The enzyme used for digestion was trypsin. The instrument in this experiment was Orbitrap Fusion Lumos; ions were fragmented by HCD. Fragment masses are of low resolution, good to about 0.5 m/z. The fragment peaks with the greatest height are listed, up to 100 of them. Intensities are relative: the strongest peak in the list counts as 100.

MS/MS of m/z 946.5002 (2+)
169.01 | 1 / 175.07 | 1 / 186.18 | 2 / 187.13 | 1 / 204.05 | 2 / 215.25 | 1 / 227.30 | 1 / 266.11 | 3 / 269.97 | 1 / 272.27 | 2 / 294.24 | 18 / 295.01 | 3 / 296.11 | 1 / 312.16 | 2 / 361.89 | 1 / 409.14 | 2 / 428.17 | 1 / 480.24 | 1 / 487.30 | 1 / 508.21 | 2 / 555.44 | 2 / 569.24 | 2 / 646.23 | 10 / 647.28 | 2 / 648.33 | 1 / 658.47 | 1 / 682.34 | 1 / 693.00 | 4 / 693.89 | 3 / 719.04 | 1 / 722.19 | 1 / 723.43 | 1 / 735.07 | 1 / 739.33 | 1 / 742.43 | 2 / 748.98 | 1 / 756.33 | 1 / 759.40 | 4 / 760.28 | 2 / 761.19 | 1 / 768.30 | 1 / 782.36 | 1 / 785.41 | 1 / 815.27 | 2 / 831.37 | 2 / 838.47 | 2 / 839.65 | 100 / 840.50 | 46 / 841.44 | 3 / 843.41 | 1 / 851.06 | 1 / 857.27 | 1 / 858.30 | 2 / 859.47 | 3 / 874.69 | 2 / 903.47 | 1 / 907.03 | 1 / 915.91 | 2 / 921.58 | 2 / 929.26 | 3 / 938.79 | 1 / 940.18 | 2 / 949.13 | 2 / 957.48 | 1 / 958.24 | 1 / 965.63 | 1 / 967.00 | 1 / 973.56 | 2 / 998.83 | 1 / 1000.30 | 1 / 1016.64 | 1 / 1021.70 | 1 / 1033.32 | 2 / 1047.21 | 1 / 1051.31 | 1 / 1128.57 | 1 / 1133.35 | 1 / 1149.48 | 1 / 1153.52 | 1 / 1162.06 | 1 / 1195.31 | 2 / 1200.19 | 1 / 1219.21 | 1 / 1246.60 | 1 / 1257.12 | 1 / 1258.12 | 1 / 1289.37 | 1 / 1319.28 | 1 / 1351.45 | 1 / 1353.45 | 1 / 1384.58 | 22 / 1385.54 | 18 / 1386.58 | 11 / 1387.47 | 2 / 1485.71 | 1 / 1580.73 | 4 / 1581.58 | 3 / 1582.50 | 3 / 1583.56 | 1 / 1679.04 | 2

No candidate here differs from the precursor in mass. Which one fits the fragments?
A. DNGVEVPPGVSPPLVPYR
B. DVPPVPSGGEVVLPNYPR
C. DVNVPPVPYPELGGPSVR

(B)
Counting the matched b and y ions gives 4 for A, 19 for B and 5 for C.

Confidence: firm
Explained peaks: 839.65 (y16²⁺), 1384.58 (y13), 1385.54 (y13 isotope), 294.24 (b3-H2O), 646.23 (y5), 1580.73 (y15), 759.40 (y6), 693.00 (y13²⁺), 1581.58 (y15 isotope), 647.28 (y5 isotope), 272.27 (y2), 760.28 (y6 isotope)